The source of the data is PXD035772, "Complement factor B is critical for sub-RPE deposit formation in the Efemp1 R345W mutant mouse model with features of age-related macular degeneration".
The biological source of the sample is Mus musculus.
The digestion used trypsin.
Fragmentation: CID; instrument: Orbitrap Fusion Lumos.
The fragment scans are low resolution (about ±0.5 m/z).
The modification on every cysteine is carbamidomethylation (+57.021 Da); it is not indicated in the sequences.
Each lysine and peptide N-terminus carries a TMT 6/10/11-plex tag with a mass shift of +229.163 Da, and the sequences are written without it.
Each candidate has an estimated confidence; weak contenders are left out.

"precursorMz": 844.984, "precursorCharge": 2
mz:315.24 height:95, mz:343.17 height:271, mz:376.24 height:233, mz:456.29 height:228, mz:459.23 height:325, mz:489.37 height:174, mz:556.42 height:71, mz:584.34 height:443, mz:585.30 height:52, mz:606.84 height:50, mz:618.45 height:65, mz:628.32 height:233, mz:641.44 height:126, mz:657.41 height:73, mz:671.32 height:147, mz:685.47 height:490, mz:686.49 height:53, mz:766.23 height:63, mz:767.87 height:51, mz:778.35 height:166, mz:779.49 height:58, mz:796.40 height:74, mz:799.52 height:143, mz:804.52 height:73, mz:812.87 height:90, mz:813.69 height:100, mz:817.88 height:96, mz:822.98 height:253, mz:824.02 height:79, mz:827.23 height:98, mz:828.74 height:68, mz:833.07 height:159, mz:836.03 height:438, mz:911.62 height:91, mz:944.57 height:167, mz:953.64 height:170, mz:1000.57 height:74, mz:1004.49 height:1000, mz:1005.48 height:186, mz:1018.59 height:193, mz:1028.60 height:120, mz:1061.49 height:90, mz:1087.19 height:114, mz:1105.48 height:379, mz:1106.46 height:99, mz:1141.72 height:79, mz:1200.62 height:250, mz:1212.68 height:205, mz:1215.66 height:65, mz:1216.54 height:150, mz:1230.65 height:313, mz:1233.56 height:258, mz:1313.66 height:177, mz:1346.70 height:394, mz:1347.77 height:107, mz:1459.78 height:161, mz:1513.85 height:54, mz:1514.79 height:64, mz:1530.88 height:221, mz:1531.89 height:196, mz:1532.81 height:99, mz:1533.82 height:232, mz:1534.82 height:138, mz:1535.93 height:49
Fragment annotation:
  376.24 y1
  489.37 y2
  618.45 y3
  778.35 y4
  1004.49 y6
  1105.48 y7
  1233.56 y8
  1346.70 y9
  343.17 b1
  456.29 b2
  584.34 b3
  685.47 b4
  911.62 b6
  1200.62 b8
  1313.66 b9
  1215.66 y8-H2O
  1216.54 y8-NH3
  315.24 a1
  556.42 a3
  657.41 a4
  836.03 parent-H2O^2+
  585.30 b3 M+1
  686.49 b4 M+1
  779.49 y4 M+1
  1005.48 y6 M+1
  1106.46 y7 M+1
  1347.77 y9 M+1
Possible identities:
#1 LLQTPECEIK 99%
Chemical formula: C69[13C]8H131N15[15N]2O22S | Monoisotopic mass: 1687.9584 Da | Cleavages seen: 8 of 9 | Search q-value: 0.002 | Species: Mus musculus | Observed mass: 1687.953 Da | Residues the ladder does not order: P5-E6